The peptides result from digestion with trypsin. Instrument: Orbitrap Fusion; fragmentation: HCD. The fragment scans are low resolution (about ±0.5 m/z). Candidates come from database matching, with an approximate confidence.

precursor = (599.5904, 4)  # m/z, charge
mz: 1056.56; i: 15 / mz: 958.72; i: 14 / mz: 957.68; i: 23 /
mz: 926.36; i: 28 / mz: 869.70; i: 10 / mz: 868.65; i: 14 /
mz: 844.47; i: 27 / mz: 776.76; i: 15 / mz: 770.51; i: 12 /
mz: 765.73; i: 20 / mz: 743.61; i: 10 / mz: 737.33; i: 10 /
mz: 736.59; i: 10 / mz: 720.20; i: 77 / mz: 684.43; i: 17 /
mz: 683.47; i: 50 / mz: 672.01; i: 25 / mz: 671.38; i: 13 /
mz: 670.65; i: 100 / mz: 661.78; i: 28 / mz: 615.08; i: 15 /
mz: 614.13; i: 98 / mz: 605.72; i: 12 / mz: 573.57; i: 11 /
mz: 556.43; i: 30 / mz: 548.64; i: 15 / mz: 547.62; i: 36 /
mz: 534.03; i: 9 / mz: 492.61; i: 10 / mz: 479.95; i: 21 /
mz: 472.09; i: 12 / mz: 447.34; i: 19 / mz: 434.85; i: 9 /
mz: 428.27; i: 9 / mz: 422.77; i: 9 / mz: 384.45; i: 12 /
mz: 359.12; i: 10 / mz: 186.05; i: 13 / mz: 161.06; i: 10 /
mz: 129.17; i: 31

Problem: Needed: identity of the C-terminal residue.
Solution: Residue: arginine (R).

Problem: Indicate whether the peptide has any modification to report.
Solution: No, none to report.

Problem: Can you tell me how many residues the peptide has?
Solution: Residues: 22.

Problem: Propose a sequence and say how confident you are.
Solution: TSDLKPAMLVLDQDGKPVKLAR (prob. 99%)

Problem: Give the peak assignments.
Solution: 161.06: a2, 422.77: b8 2+, 434.85: y8 2+, 447.34: y12 3+, 492.61: y9 2+, 556.43: y10 2+, 614.13: y11 2+, 670.65: y12 2+, 683.47: y6, 684.43: y6 isotope, 720.20: y13 2+, 736.59: y20 3+, 765.73: y21 3+, 776.76: y14 2+, 844.47: b8, 868.65: y8, 869.70: y8 isotope, 926.36: y17 2+, 957.68: b9, 958.72: b9 isotope, 1056.56: b10

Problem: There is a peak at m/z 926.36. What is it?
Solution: The peak at m/z 926.36 is the ion y17 2+, which here means the last 17 residues (PAMLVLDQDGKPVKLAR), charge 2+.

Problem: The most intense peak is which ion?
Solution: mz=670.65; ion=y12 2+; description=the last 12 residues (LDQDGKPVKLAR), charge 2+

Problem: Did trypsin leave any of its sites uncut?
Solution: missed=1; after K19.

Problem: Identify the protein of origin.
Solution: DNA-directed RNA polymerase subunit beta' (rpoC, A9W8N9), residues 1074 to 1095.